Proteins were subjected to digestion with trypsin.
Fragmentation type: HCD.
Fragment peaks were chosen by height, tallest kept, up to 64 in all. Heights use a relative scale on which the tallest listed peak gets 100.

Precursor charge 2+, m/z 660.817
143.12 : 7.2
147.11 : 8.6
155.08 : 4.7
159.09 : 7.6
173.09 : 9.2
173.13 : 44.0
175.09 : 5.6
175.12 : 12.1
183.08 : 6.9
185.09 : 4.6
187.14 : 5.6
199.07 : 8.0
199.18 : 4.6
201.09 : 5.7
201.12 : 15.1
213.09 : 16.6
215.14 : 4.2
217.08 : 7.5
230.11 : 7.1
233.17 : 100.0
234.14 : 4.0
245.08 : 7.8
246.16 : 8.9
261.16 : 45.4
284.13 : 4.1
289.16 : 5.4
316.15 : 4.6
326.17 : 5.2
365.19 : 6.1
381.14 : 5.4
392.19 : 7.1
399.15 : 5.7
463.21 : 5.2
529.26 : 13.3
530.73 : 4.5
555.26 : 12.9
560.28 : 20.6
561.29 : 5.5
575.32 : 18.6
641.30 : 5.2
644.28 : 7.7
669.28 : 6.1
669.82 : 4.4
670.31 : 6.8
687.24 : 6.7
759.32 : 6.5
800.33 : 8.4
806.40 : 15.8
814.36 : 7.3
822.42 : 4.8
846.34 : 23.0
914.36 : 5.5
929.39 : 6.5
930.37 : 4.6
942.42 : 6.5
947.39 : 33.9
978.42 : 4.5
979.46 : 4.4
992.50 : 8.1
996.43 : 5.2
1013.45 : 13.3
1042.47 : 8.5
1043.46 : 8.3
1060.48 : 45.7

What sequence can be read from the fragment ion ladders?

The neutral mass calculated from the precursor m/z 660.817 and charge 2+ is 1319.619 Da.

The y ions, taken from the C-terminus, build up from water plus a proton (19.018):
y1 147.11: +128.09 = K
y3 392.19: +245.08 = a gap that could be M + N
y4 529.26: +137.07 = H
y5 644.28: +115.02 = D
y6 759.32: +115.04 = D
y7 846.34: +87.02 = S
y8 947.39: +101.05 = T
Subtract the last y ion from the whole peptide (MH+): 373.24 = a gap of unknown composition

b fragments, read from the N-terminus, starting with one proton (1.007):
b2 261.16: +260.15 = a gap that could be F + L/I
b ion 1060.48: +799.32 = a gap of unknown composition
The last b ion falls 242.14 short of MH+ minus water, which corresponds to a gap that could be E + L/I, or K + N

Across the two ladders, b 261.16 to the complement of y 947.39: 113.08 = L/I
Across the two ladders, b 1060.48 to the complement of y 392.19: 131.04 = M
Across the two ladders, b 1060.48 to the complement of y 147.11: 114.04 = N

So far the sequence reads [gap 260.15]LTSDDHMNK, with masses in place of the unread parts. Any L could be I.

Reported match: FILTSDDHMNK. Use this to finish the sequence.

260.15 = FI (calculated 260.152)
Total: 1319.618 Da calculated, 1319.619 Da from the precursor.

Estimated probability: 99%
Peak identities: 147.11 -> y1; 392.19 -> y3; 529.26 -> y4; 644.28 -> y5; 759.32 -> y6; 846.34 -> y7; 947.39 -> y8; 261.16 -> b2; 1060.48 -> b9; 530.73 -> b9^2+; 930.37 -> y8-NH3; 1043.46 -> y9-NH3; 1042.47 -> b9-H2O; 233.17 -> a2; 187.14 -> int(LT-CO); 215.14 -> int(LT)